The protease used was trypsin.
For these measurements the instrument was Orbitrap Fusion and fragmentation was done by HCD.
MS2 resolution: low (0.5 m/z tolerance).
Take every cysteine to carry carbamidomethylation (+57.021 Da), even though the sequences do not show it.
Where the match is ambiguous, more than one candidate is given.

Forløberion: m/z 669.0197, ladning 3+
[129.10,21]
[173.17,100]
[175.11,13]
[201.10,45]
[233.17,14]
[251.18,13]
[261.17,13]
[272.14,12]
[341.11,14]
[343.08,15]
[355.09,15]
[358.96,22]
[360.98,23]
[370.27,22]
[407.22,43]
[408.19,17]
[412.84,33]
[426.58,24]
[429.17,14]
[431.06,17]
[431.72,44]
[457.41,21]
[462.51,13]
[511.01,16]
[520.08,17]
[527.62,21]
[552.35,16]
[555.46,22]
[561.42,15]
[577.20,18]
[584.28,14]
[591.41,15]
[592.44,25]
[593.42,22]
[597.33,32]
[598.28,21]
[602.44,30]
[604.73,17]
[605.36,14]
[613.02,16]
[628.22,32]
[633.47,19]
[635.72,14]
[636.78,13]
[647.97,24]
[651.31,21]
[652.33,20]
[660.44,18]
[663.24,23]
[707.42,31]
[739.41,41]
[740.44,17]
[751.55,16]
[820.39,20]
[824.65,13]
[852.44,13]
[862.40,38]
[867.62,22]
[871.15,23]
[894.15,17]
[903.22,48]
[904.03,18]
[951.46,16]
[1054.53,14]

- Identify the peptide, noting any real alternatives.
  SLASKDHIVSM(+15.99)IDGKPYK (prob. 0.99)

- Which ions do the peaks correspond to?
  y1-H2O	129.10
a2	173.17
b2	201.10
b3	272.14
b7^2	370.27
y3	407.22
y3+i	408.19
b10-H2O^2	511.01
b10^2	520.08
y10^2	577.20
b6-H2O or b11-H2O^2	584.28
y5	592.44
b6	602.44
prec-H2O^3	663.24
y6	707.42
b7	739.41
b7+i	740.44
y7	820.39
b8	852.44
y15^2	867.62
y16^2	903.22
b9	951.46
y9	1054.53

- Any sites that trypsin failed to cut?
  Uncut after K5; total 1.

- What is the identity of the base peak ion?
  The peak at m/z 173.17 is a2: the first 2 residues (SL), charge 1+, minus CO.

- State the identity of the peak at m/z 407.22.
  The peak at m/z 407.22 belongs to y3, i.e. the last 3 residues (PYK), charge 1+.